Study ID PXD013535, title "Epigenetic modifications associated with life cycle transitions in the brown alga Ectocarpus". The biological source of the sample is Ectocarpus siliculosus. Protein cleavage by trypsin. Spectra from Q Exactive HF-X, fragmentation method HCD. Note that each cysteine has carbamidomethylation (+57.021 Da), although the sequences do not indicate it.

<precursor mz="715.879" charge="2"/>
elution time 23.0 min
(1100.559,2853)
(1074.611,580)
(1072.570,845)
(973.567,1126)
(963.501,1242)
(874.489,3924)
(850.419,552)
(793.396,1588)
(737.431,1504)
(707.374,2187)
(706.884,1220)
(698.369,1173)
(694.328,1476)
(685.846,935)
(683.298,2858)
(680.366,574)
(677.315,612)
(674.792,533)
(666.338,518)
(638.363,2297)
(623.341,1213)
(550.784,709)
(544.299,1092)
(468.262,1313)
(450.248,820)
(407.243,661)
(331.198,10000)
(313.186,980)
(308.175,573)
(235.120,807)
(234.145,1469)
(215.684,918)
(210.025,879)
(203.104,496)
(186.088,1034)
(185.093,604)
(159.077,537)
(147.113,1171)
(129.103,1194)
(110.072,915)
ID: ANGNTVHVGIHPSK (prob. 99%)
Theoretical neutral mass: 1429.7426 Da | Explained intensity: 75% | Backbone bonds with an ion: 12 of 13 | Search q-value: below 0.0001 | Protein's organism: Ectocarpus siliculosus
Annotation: 147.113 -> y1, 234.145 -> y2, 331.198 -> y3, 468.262 -> y4, 638.363 -> y6, 737.431 -> y7, 874.489 -> y8, 973.567 -> y9, 1074.611 -> y10, 623.341 -> y12^2, 680.366 -> y13^2, 186.088 -> b2, 694.328 -> b7, 793.396 -> b8, 850.419 -> b9, 963.501 -> b10, 1100.559 -> b11, 550.784 -> b11^2, 129.103 -> y1-H2O, 313.186 -> y3-H2O, 450.248 -> y4-H2O, 1072.570 -> a11, 185.093 -> int(PS), 235.120 -> int(HP), 308.175 -> int(GIH), 407.243 -> int(HVGI), 110.072 -> immonium H